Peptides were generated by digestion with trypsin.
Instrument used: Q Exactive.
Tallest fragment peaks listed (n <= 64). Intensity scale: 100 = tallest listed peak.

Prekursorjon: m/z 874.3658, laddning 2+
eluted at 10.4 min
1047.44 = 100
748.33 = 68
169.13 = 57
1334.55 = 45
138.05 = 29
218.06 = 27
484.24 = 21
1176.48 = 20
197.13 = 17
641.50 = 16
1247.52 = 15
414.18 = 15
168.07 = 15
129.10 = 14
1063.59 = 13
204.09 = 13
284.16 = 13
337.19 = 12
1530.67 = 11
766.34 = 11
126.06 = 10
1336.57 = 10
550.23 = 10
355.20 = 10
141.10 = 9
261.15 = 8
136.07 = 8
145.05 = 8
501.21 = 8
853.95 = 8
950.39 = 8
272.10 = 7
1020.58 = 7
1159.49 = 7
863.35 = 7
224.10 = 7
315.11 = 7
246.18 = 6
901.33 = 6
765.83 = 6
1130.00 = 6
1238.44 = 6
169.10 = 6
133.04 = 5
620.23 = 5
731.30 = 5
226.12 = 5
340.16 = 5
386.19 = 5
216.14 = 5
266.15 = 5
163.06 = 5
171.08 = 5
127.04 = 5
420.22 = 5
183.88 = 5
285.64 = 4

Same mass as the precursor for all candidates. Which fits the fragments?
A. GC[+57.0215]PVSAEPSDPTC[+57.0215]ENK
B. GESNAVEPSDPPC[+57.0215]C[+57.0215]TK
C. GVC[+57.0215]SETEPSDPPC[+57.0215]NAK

Result: A, GC[+57.0215]PVSAEPSDPTC[+57.0215]ENK. Tally of matched b and y ions: 15 for A, 0 for B and 0 for C.

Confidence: 99%
Fragment annotation:
y2+: 261.15
y4+: 550.23
y6+: 748.33
y7+: 863.35
y8+: 950.39
y9+: 1047.44
y10+: 1176.48
y11+: 1247.52
y12+: 1334.55
y14+: 1530.67
y14++: 765.83
b2+: 218.06
b3+: 315.11
b4+: 414.18
b5+: 501.21
y1-H2O+: 129.10
y6-NH3+: 731.30
a4+: 386.19
int PV-CO: 169.13
int PV: 197.13
int PVS-H2O: 266.15
int PVS: 284.16
int PVSA: 355.20
int PVSAE: 484.24
Imm-C(cam): 133.04